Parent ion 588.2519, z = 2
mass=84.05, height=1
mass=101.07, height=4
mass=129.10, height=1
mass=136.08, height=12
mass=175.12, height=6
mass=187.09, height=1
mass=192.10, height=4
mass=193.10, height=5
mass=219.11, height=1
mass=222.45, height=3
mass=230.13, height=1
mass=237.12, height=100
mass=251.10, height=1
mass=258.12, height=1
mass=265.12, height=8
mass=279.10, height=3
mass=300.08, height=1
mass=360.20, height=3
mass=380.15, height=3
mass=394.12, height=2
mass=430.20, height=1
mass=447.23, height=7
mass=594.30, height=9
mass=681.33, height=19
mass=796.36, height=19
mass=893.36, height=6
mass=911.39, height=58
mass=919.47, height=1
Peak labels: [(175.12, "y1 +R"), (360.20, "y3 +GQ"), (447.23, "y4 +S"), (594.30, "y5 +F"), (681.33, "y6 +S"), (796.36, "y7 +D"), (911.39, "y8 +D"), (265.12, "b2 +TY"), (380.15, "b3 +D"), (430.20, "y4-NH3"), (237.12, "a2"), (251.10, "int. YD-CO"), (279.10, "int. YD"), (394.12, "int. YDD"), (84.05, "Imm-Q-NH3"), (101.07, "Imm-Q"), (136.08, "Imm-Y")]
Suggested sequence: TYDDSFSGQR (confident, 99%)
Modified residues: none
Calculated mass: 1174.4891 Da
Bond coverage: 7 of 9
Measured neutral mass: 1174.489 Da

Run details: Biological source: Verticillium dahliae JR2. Recorded for this sample: strain: JR2; material: mycelium; medium: simulated xylem medium; time: 2 days; extract: GFP pull-down eluate. Proteolysis was carried out with trypsin. Tandem mass spectra were obtained on Q Exactive HF. These are deconvoluted peaks, so an ion of higher charge, the precursor included, can appear at its 1+ m/z.